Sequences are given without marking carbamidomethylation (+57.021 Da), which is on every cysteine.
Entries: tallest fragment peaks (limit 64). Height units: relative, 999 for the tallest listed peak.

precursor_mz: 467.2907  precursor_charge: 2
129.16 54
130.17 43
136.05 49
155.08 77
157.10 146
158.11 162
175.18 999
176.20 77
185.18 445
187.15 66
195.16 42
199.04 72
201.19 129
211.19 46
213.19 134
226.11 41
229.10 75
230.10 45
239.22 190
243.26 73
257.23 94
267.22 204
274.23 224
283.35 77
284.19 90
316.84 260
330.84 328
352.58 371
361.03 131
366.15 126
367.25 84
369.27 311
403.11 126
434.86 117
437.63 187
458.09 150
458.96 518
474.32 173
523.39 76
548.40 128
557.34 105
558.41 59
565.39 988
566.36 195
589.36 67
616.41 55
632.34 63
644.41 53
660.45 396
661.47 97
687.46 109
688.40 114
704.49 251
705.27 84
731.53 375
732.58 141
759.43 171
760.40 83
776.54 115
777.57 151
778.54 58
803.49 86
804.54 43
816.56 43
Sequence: LVRPGHVR
P(correct): 0.99
Lower-ranked matches: -
Molecular formula: C41H72N16O9
Error: +0.0 ppm
Intensity explained: 48%
Source protein: Mosc domain protein (MSMEG_3483, A0QXZ9)
Marked peaks: 175.18 = y1 +R, 274.23 = y2 +V, 565.39 = y5 +PGH, 283.35 = y5^2, 213.19 = b2 +LV, 369.27 = b3 +R, 523.39 = b5 +PG, 660.45 = b6 +H, 330.84 = b6^2, 759.43 = b7 +V, 157.10 = y1-H2O, 158.11 = y1-NH3, 257.23 = y2-NH3, 803.49 = y7-NH3, 195.16 = b2-H2O, 185.18 = a2, 566.36 = y5 13C, 661.47 = b6 13C, 760.40 = b7 13C, 804.54 = y7-NH3 13C

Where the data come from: In terms of species, the sample is from Mycolicibacterium smegmatis. Sample details: material: whole cells; medium: Middlebrook 7H9; time: mid-exponential phase (OD600 0.8); genotype: wild type. Protease for the digest: trypsin. These spectra were measured on Orbitrap Fusion. Fragment masses are of low resolution, good to about 0.5 m/z.